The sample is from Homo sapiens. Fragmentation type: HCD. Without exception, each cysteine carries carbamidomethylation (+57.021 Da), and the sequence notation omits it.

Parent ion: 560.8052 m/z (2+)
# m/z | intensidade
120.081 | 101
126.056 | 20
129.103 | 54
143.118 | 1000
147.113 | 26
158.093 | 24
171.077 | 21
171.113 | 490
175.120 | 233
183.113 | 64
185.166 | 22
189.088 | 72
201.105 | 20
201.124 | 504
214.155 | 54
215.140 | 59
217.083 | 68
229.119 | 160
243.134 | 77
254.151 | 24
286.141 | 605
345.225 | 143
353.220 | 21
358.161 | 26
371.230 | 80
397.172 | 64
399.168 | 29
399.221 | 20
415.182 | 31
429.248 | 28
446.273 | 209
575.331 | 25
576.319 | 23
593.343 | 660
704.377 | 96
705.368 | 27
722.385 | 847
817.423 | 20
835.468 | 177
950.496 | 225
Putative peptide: GLDIEFTGLR
Confidence: 0.99
Other possibilities: none
Mods: none | Cleavages seen: 7 of 9 | Protein: Poly(A)-specific ribonuclease PNLDC1 (PNLDC1, Q8NA58) | Protein's organism: Homo sapiens | Observed mass: 1119.596 Da | Stretches of unproven order: G1-L2, G8-L9
Peak identities: a2 at 143.118, y6 at 722.385, y5 at 593.343, b3 at 286.141, internal-LD-CO at 201.124, b2 at 171.113, y1 at 175.120, y8 at 950.496, y4 at 446.273, y7 at 835.468, internal-LD at 229.119, y3 at 345.225, imm F at 120.081, y6-H2O at 704.377, a4 at 371.230, internal-IE at 243.134, internal-IE-CO at 215.140, y4-NH3 at 429.248, internal-DIE at 358.161, y5-H2O at 575.331, y1-NH3 at 158.093, y5-NH3 at 576.319, b4 at 399.221